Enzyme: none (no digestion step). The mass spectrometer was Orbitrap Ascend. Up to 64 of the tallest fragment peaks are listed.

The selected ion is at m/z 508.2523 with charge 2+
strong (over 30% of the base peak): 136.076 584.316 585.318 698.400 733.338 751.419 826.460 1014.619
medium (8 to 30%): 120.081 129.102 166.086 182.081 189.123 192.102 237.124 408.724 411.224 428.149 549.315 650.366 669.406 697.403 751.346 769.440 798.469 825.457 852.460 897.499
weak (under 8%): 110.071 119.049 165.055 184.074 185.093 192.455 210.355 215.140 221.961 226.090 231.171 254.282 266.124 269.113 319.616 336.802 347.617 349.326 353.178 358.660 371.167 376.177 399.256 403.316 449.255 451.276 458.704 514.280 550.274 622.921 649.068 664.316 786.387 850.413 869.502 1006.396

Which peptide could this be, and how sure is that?
HQLGNNSVF
Confidence in the match: 0.98

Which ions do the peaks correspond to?
166.086 y1
266.124 b2
550.274 b5
664.316 b6
751.346 b7
376.177 b7(2+)
850.413 b8
733.338 b7-18
110.071 immonium H
120.081 immonium F

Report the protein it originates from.
E3 ubiquitin-protein transferase MAEA (MAEA, Q7L5Y9), residues 278 to 286.

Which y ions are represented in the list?
y1.